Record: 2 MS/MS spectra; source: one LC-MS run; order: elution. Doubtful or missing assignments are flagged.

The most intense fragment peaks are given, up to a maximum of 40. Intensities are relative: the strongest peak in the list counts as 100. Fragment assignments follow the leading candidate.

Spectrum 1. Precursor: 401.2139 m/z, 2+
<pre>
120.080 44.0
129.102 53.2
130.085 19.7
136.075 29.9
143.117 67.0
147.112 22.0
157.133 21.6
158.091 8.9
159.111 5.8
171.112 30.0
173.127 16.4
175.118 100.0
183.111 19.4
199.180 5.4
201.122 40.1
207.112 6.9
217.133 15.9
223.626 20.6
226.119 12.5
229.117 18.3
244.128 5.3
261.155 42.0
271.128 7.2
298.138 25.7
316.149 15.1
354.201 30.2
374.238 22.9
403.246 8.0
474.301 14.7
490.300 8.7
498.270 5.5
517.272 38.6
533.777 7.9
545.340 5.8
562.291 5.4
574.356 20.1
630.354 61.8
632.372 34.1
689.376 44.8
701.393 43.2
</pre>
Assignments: -
Sequence: not identified
Precursor neutral mass: 800.413 Da

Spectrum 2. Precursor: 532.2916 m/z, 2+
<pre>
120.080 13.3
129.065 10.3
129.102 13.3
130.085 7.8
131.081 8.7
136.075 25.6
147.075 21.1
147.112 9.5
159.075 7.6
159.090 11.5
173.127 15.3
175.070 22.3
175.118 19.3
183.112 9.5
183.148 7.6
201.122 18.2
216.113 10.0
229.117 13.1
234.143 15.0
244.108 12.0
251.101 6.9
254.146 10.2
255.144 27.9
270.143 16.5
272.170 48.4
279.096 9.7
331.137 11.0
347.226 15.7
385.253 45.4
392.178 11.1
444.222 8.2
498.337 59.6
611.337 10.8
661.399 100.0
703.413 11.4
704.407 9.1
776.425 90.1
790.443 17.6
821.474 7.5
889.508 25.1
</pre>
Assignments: -
Sequence: no peptide assigned
Precursor neutral mass: 1062.569 Da

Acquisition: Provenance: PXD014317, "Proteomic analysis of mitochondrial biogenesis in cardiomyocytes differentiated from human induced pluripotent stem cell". Species listed for the study: Homo sapiens and Mus musculus. Conditions of this sample: material: iPSC-derived cardiomyocytes; time: day 12 of differentiation; extract: mitochondria-enriched protein extract. The sample was digested using trypsin. Acquisition instrument: Q Exactive.